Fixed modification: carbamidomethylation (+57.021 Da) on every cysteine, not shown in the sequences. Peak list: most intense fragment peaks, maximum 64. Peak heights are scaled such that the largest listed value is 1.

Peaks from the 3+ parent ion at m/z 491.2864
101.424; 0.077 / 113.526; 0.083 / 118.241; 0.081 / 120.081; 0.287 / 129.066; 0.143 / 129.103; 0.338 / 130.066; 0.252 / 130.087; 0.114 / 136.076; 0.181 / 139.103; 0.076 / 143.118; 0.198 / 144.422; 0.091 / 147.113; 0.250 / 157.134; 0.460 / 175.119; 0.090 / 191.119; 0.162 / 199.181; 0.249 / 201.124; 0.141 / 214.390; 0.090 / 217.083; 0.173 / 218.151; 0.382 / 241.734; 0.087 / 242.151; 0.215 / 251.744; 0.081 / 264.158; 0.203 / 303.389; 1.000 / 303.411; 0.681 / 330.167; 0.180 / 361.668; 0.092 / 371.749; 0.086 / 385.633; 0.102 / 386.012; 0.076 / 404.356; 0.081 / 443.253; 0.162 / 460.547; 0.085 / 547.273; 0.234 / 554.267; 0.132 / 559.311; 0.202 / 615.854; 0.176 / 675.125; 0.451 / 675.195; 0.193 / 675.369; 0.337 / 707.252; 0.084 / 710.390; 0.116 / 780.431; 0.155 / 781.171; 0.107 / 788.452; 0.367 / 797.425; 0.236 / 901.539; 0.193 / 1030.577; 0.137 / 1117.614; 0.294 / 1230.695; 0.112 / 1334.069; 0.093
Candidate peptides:
1. AGIISELLKAEEAK [confident]
PTMs: none
Chemical formula: C65H114N16O22
Calculated monoisotopic mass: 1470.8294 Da
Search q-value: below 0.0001
Protein's organism: Drosophila melanogaster
Observed mass: 1470.837 Da
Residues the ladder does not order: A1-G2, A10-E12
Peak assignments: [(147.113, "y1"), (218.151, "y2"), (547.273, "y5"), (675.369, "y6"), (788.452, "y7"), (901.539, "y8"), (1030.577, "y9"), (1117.614, "y10"), (559.311, "y10++"), (1230.695, "y11"), (615.854, "y11++"), (129.066, "b2"), (242.151, "b3"), (129.103, "y1-H2O"), (130.087, "y1-NH3"), (201.124, "y2-NH3"), (330.167, "y3-NH3"), (443.253, "int. IISE")]

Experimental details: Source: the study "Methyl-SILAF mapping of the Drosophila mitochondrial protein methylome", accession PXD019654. The sample derives from Drosophila melanogaster. Enzymatic digestion was performed using trypsin. The experiment used HCD for fragmentation.